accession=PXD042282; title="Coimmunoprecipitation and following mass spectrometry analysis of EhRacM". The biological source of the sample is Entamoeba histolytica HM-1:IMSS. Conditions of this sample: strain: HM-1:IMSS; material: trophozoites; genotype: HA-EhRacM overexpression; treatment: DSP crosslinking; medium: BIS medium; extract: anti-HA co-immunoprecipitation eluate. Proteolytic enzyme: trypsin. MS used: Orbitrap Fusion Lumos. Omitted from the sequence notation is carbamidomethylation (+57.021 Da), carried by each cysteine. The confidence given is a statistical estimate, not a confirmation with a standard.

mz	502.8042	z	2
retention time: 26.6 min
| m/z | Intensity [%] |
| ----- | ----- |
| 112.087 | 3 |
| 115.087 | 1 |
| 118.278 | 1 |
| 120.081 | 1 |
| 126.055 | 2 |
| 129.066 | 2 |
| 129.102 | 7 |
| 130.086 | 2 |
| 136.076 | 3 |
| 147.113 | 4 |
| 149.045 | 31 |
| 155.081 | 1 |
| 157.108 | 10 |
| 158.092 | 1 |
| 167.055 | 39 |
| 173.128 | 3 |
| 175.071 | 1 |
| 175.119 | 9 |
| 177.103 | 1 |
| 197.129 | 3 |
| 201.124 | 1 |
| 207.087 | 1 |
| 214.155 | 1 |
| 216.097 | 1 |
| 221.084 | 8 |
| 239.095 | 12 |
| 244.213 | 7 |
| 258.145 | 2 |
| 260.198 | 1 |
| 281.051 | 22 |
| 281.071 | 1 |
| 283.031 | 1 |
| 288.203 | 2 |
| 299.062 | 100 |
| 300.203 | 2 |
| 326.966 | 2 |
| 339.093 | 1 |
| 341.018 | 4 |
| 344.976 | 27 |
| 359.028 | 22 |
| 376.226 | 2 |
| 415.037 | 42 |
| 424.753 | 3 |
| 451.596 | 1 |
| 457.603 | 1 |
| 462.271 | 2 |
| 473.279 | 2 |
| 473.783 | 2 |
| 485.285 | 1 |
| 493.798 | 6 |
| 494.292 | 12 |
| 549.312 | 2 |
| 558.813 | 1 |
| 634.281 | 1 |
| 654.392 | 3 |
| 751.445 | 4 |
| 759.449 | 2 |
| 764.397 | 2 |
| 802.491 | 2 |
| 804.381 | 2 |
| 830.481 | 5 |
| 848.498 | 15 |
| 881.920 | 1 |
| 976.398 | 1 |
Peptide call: RPPPTPIAR (good)
PTMs: none | Monoisotopic mass: 1003.5927 Da | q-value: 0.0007 | Source protein: WH2 domain-containing protein (EHI_016130, C4MAN6) | Location: 337-345 | Organism: Entamoeba histolytica
Peak annotations:
m/z 848.498: y(8)
m/z 494.292: prec-NH3++
m/z 157.108: y(1)-H2O
m/z 175.119: y(1)
m/z 493.798: prec-H2O++
m/z 830.481: b(8)
m/z 751.445: y(7)
m/z 424.753: y(8)++
m/z 112.087: R-NH3 immonium
m/z 654.392: y(6)
m/z 802.491: a(8)
m/z 759.449: b(7)
m/z 376.226: y(7)++
m/z 549.312: b(5)
m/z 158.092: y(1)-NH3